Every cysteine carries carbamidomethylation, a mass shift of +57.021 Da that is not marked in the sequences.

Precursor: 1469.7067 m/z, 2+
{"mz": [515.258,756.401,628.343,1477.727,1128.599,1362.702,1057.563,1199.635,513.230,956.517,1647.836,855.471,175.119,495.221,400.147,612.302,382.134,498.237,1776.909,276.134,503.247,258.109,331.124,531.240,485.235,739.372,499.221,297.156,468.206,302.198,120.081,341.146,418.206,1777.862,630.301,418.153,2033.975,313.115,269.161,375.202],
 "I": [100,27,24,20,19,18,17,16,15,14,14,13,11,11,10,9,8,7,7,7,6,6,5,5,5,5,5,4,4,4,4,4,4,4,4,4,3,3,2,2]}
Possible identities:
- SEGGSIVFQEQEGIDYAATTVQLPGGER | almost certain
Chemical formula: C126H196N34O47
Monoisotopic mass: 2937.3992 Da
Precursor mass error: -0.1 ppm
Explained intensity: 87%
Backbone bonds with an ion: 17 of 27
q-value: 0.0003
Neutral mass: 2937.399 Da
Residues the ladder does not order: S1-G4, V7-Q9, E10-E12, G13-I14, G25-E27
Labelled peaks: 120.081: immonium F, 175.119: y1, 258.109: int QE, 276.134: int FQ, 313.115: b4-H2O, 331.124: b4, 341.146: int PGGE, 375.202: int VFQ, 400.147: b5-H2O, 418.153: b5, 418.206: y4, 498.237: y5-NH3, 503.247: a6, 513.230: b6-H2O, 515.258: y5, 531.240: b6, 612.302: b7-H2O, 628.343: y6, 739.372: y14 2+, 756.401: y7, 855.471: y8, 956.517: y9, 1057.563: y10, 1128.599: y11, 1199.635: y12, 1362.702: y13, 1477.727: y14, 1647.836: y16, 2033.975: y19

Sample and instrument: Species of origin: Phaeodactylum tricornutum. Recorded for this sample: strain: Pt1 CCMP2561; material: cells; time: 7 days. Protein cleavage by trypsin. Tandem mass spectra were obtained on Q Exactive HF by means of HCD fragmentation.